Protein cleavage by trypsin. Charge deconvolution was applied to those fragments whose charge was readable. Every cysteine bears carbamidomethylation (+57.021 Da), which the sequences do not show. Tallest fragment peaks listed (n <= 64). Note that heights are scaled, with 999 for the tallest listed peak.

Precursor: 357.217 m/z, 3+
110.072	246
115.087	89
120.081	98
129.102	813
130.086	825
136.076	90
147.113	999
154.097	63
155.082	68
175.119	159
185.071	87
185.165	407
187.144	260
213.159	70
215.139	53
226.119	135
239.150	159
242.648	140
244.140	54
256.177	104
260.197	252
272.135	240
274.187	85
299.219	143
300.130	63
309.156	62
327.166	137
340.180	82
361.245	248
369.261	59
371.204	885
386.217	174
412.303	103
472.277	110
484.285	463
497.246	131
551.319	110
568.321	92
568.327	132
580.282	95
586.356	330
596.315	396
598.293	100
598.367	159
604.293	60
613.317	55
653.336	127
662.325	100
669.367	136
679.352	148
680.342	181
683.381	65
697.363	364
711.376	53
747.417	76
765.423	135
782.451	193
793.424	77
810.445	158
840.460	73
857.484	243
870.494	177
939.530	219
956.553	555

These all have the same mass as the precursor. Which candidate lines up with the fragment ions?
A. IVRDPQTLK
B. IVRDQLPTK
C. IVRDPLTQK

A
b and y ions matched in the spectrum: 11 for A, 8 for B and 8 for C.

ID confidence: 0.99
Peak assignments:
mz,ion
129.102,y1-H2O
130.086,y1-NH3
147.113,y1
185.165,a2
187.144,internal TL-CO
213.159,b2
215.139,internal TL
226.119,internal PQ
242.648,b4^2
244.140,internal RD-CO
256.177,internal VR
260.197,y2
272.135,internal RD
309.156,internal PQT-H2O
327.166,internal PQT
361.245,y3
369.261,b3
371.204,internal VRD
472.277,y4-NH3
484.285,b4
497.246,internal RDPQ
586.356,y5
782.451,a7
793.424,b7-NH3
810.445,b7
840.460,y7-NH3
857.484,y7
939.530,y8-NH3
956.553,y8